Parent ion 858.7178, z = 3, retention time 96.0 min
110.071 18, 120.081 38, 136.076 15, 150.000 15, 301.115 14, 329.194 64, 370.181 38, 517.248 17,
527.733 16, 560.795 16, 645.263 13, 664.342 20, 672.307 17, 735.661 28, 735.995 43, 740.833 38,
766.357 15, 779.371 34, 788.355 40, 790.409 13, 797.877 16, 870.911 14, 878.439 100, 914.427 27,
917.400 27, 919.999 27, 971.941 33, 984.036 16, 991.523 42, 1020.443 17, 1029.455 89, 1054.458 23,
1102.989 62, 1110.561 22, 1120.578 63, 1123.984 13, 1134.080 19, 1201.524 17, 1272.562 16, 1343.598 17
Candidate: C[Pyro-carbamidomethyl]LLFDDSFLHAAFHEGSAEDGPR, probability 0.70
Labelled peaks: imm. H (110.071), imm. F (120.081), y3 (329.194), b3 (370.181), b4 (517.248), y10++ (527.733), y13++ (672.307), y20+++ (735.661), y20+++ M+1 (735.995), y14++ (740.833), y8 (788.355), y16++ (870.911), y17++ (914.427), y9 (917.400), y18++ (971.941), y19-H2O++ (1020.443), y19++ (1029.455), y10 (1054.458), y20++ (1102.989), y11 (1201.524), y12 (1272.562), y13 (1343.598)

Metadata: Species of origin: Homo sapiens. Recorded for this sample: strain: U2OS; material: cells; genotype: overexpression of TMEM55B-GFP; extract: GFP immunoprecipitation, gel bands. The protease used was trypsin. Acquisition details: instrument Orbitrap Fusion Lumos, fragmentation HCD.